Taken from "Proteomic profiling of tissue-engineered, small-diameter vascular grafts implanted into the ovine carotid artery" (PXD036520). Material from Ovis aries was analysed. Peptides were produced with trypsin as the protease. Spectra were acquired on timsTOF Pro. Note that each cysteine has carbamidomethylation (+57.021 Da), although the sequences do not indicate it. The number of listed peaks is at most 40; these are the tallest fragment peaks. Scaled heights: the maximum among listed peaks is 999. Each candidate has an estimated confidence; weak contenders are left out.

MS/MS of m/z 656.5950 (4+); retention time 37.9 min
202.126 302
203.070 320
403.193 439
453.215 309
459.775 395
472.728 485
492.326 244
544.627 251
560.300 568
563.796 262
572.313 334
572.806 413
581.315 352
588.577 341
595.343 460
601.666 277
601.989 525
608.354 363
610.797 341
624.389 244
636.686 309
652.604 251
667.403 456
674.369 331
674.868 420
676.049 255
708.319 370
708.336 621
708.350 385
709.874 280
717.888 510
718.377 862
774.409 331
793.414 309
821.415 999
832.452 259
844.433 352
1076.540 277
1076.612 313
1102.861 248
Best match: AVGHLDDLPGTLSDLSDLHAHK[Carbamyl]LR (35%)
Neutral mass: 2622.351 Da
Explained peaks:
  453.215 int SDLH
  560.300 y9++
  601.666 y16+++
  667.403 y5+
  674.369 y11++
  674.868 y11++ iso1
  708.336 b7+
  717.888 y12++
  774.409 y13++
  821.415 b8+
  844.433 y15-H2O++
  1076.540 b11+